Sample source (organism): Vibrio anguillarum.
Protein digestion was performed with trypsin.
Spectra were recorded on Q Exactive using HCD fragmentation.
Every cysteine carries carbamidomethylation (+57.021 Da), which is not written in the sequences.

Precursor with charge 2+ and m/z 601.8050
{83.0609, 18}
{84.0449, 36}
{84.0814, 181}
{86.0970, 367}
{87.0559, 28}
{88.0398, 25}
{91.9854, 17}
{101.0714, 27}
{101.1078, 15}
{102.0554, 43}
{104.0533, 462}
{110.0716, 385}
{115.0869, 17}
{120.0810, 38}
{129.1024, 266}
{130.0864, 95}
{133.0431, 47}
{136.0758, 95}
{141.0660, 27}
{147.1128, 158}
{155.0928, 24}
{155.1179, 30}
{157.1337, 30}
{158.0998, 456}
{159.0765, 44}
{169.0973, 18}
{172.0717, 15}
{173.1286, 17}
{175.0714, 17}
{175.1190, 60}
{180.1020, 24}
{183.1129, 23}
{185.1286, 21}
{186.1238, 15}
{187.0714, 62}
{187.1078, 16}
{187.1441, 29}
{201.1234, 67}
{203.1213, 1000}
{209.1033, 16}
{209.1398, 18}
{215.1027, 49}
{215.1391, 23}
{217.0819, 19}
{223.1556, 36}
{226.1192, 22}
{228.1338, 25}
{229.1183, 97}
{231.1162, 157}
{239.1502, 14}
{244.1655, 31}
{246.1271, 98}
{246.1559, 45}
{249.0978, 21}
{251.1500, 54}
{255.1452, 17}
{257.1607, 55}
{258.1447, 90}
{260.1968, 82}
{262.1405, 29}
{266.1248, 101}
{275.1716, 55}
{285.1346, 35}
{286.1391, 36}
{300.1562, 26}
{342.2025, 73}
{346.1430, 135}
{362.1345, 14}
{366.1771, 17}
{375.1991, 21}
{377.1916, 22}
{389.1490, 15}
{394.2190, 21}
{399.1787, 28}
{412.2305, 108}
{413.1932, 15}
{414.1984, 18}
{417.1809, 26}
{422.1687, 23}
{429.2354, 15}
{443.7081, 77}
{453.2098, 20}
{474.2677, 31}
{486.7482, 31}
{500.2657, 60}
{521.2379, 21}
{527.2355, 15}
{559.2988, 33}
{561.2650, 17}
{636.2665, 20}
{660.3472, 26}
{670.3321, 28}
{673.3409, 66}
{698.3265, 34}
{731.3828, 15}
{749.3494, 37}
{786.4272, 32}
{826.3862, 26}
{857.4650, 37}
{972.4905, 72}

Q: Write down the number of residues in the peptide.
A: Number of residues: 10.

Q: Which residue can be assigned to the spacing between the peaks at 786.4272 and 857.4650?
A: A residue mass of 71.0371, that of alanine (A), matches the observed gap of 71.0378.

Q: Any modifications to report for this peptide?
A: None to report.

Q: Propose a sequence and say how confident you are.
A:
1. MVDALNFHQK: 99%

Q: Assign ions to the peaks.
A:
immonium Q-NH3: 84.0449
immonium K-NH3: 84.0814
immonium L/I: 86.0970
immonium N: 87.0559
immonium D: 88.0398
immonium Q: 101.0714
immonium K: 101.1078
immonium M: 104.0533
immonium H: 110.0716
immonium F: 120.0810
y_1-H2O: 129.1024
y_1-NH3: 130.0864
y_1: 147.1128
internal AL-CO: 157.1337
internal DA-CO: 159.0765
internal AL: 185.1286
internal DA: 187.0714
internal VD-CO: 187.1078
a_2: 203.1213
internal VD: 215.1027
internal LN: 228.1338
b_2: 231.1162
y_2-H2O: 257.1607
y_2-NH3: 258.1447
internal HQ: 266.1248
y_2: 275.1716
internal FH: 285.1346
internal VDA: 286.1391
internal DAL: 300.1562
b_3: 346.1430
y_3-H2O: 394.2190
internal NFH: 399.1787
y_3: 412.2305
internal FHQ: 413.1932
internal DALN: 414.1984
b_4: 417.1809
y_7(2+): 429.2354
y_8(2+): 486.7482
internal NFHQ: 527.2355
y_4: 559.2988
y_5: 673.3409
y_6: 786.4272
y_7: 857.4650
y_8: 972.4905
Likely interfering peptide: DSIHLDVCDK (2+), giving y_2 262.1405, y_3 422.1687, b_4 453.2098, y_4 521.2379, y_5 636.2665, y_6 749.3494